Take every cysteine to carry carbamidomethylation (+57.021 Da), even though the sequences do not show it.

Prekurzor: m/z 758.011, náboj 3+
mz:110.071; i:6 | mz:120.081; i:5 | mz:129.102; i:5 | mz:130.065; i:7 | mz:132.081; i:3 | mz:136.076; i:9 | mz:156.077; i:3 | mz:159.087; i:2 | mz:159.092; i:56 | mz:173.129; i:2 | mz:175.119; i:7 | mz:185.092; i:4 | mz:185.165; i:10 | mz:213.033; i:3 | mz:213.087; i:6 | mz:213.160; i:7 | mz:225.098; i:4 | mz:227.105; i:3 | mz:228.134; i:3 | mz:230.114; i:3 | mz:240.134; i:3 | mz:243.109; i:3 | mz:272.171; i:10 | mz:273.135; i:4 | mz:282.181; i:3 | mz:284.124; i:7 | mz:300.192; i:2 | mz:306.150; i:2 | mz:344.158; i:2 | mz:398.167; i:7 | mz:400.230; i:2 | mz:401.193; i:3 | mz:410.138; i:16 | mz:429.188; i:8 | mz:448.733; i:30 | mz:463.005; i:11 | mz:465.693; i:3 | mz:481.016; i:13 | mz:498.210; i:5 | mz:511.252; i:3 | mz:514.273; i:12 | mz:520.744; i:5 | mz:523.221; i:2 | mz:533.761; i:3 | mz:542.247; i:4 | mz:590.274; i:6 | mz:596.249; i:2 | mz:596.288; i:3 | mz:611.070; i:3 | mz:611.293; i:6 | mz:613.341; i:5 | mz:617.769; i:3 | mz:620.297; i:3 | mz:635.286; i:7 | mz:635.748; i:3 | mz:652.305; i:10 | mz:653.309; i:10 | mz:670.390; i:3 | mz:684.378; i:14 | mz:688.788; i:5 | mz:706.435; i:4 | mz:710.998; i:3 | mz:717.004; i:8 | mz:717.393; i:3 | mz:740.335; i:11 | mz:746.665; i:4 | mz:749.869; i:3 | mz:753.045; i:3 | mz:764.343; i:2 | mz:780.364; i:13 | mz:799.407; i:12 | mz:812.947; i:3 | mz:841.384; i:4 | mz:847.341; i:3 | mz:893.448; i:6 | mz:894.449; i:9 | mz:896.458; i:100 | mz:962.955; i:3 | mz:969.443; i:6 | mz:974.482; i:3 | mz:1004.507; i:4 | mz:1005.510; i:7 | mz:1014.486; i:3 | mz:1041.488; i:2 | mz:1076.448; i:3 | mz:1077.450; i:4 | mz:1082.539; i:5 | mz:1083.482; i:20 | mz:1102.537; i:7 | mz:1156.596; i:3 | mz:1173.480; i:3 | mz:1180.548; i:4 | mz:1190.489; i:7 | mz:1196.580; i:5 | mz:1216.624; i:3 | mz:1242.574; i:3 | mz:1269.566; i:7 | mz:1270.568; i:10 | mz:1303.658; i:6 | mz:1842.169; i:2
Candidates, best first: no confident match

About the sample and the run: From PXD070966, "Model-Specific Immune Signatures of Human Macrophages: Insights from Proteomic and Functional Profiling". Sample organism: Homo sapiens. The sample: material: PBMC-derived macrophages; treatment: IFN-gamma; dose: 10 ng/mL; time: 48 h; medium: RPMI-1640 with 5% human serum and M-CSF. The peptides result from digestion with trypsin. Recorded with HCD fragmentation (instrument: Orbitrap Exploris 480).